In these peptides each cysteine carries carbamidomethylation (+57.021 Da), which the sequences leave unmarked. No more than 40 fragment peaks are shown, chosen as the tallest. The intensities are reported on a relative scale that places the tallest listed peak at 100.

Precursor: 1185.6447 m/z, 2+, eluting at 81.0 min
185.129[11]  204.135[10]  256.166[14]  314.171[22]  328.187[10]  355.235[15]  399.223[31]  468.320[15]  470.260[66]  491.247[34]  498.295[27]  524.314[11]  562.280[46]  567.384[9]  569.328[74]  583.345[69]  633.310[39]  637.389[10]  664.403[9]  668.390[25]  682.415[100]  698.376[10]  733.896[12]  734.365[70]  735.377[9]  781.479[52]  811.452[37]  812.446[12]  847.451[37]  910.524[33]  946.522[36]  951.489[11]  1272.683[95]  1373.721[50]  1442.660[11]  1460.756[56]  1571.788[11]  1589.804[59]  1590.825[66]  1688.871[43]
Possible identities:
  VDVLAALVESTSPAAVITAAGTEGK	99%
Formula: C103H176N26O37
Error: +2.5 ppm
Explained intensity: 73%
Measured neutral mass: 2369.275 Da
Residues the ladder does not order: V1-V3, L4-A5, S12-A15, G21-E23, G24-K25
Peak labels: 185.129 -> internal LA; 204.135 -> y2; 256.166 -> internal LAA; 314.171 -> b3; 328.187 -> internal DVL; 355.235 -> internal VLAA; 399.223 -> internal DVLA; 491.247 -> y5; 498.295 -> b5; 562.280 -> y6; 569.328 -> b6; 633.310 -> y7; 664.403 -> b7-H2O; 682.415 -> b7; 734.365 -> y8; 781.479 -> b8; 847.451 -> y9; 910.524 -> b9; 946.522 -> y10; 1272.683 -> y14; 1373.721 -> y15; 1460.756 -> y16; 1571.788 -> y17-H2O; 1589.804 -> y17; 1688.871 -> y18

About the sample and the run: Protease for the digest: trypsin. MS instrument: Q Exactive | fragmentation: HCD.